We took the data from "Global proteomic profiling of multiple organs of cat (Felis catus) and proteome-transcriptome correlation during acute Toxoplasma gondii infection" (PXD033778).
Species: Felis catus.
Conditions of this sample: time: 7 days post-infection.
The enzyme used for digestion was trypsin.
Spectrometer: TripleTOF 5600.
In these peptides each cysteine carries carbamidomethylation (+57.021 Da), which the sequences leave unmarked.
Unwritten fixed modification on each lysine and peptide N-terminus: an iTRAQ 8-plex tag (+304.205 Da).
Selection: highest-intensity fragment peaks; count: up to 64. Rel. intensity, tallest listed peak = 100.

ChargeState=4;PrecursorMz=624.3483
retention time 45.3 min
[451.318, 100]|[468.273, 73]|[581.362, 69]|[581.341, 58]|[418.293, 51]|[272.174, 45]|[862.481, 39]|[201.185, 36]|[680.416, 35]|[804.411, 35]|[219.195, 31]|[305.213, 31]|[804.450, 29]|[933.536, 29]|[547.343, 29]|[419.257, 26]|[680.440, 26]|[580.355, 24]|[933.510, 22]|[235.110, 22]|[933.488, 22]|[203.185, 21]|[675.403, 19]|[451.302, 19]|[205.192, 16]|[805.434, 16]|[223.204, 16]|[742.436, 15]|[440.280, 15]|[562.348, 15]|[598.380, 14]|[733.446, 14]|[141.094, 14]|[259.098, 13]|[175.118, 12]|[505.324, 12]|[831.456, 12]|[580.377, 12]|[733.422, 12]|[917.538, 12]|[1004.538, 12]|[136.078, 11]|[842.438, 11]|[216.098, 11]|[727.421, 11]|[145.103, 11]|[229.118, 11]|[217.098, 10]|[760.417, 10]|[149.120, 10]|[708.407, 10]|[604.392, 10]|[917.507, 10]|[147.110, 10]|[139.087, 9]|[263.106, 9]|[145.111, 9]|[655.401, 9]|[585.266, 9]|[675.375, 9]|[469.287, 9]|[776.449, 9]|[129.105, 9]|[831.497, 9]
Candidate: YLVPASNSQLIFDSGFK
Assignment confidence: 99%
Mods: only the fixed ones | Elemental formula: C102[13C]14H180N26[15N]2O32 | Taxon: Felis catus | Neutral mass: 2493.364 Da | Order not fixed by the main ion series: P4-I11, F12-D13
Peak labels: {"imm Y": 136.078, "tag ion": 305.213, "a1+": 440.280, "y1+": 451.318, "b1+": 468.273, "y2-H2O+": 580.377, "b2+": 581.362, "y2+": 598.380, "y3+": 655.401, "b3+": 680.440, "y4+": 742.436, "b6-H2O+": 917.538, "y6+": 1004.538}